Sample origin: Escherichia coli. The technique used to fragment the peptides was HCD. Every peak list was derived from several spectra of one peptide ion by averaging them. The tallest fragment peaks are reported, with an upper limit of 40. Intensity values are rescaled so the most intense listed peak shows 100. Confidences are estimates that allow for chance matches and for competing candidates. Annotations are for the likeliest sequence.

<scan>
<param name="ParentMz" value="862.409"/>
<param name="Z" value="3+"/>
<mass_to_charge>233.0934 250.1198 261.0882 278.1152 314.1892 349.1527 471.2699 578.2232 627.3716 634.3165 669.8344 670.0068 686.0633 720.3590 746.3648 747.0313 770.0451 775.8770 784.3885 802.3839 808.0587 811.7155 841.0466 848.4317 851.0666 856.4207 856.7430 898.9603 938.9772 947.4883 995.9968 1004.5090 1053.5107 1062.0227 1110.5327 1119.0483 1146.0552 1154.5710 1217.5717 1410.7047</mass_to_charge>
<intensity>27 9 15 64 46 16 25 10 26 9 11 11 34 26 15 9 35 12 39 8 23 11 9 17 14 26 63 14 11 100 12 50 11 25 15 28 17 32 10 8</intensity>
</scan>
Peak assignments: y16(2+) at 947.49 | b2 at 278.12 | prec-NH3(3+) at 856.74 | y17(2+) at 1004.51 | y5(2+) at 314.19 | y13(2+) at 784.39 | y20(3+) at 770.05 | y20(2+) at 1154.57 | y19(2+) at 1119.05 | y5 at 627.37 | y12(2+) at 720.36 | y4 at 471.27 | y18(2+) at 1062.02 | y21(3+) at 808.06 | y20-NH3(2+) at 1146.06 | y14(2+) at 848.43 | b3 at 349.15 | y19-NH3(2+) at 1110.53 | y19(3+) at 746.36 | b2-NH3 at 261.09 | y15(2+) at 898.96 | y17-NH3(2+) at 996.00 | y13-NH3(2+) at 775.88 | y11(2+) at 669.83 | y18-NH3(2+) at 1053.51 | y16-NH3(2+) at 938.98 | b5 at 578.22 | a2 at 250.12 | y10(2+) at 634.32
Best hit: YNANDNPTKQTAFSQYDRPQAR
Reliability: firm, 99%
PTMs: none; Intensity explained: 82%; Bonds covered: 14 of 21; Species: Escherichia coli; Order not fixed by the main ion series: F13-D17, P19-R22